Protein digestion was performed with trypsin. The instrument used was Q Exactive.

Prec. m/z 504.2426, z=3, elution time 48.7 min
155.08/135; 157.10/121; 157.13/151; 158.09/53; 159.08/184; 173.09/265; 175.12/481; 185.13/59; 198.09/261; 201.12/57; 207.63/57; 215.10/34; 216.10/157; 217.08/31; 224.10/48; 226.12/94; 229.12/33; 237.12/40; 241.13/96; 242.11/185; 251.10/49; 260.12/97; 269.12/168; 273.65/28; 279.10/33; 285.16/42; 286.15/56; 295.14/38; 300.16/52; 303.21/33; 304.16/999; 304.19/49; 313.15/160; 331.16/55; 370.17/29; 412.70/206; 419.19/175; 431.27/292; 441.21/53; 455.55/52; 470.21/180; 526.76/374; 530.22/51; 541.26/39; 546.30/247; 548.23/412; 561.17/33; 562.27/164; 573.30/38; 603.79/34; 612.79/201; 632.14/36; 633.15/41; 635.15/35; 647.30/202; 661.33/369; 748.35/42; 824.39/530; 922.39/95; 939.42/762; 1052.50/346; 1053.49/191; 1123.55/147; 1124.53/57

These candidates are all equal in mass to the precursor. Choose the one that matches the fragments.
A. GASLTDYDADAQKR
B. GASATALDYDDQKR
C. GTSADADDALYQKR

The answer is B. Count the b and y ions that match: 4 for A, 17 for B and 4 for C.

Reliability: 99%
What each peak is: 175.12 is y1 +R, 303.21 is y2 +K, 431.27 is y3 +Q, 546.30 is y4 +D, 273.65 is y4++, 661.33 is y5 +D, 331.16 is y5++, 824.39 is y6 +Y, 412.70 is y6++, 939.42 is y7 +D, 470.21 is y7++, 1052.50 is y8 +L, 526.76 is y8++, 1123.55 is y9 +A, 562.27 is y9++, 612.79 is y10++ +T, 216.10 is b3 +GAS, 158.09 is y1-NH3, 207.63 is y3-NH3++, 922.39 is y7-NH3, 603.79 is y10-H2O++, 198.09 is b3-H2O, 269.12 is b4-H2O, 370.17 is b5-H2O, 441.21 is b6-H2O, 155.08 is int AT-H2O, 157.13 is int AL-CO, 159.08 is int AS, 173.09 is int AT, 185.13 is int AL, 201.12 is int LD-CO, 229.12 is int LD, 242.11 is int SAT-H2O, 251.10 is int DY-CO, 260.12 is int SAT, 279.10 is int DY, 300.16 is int ALD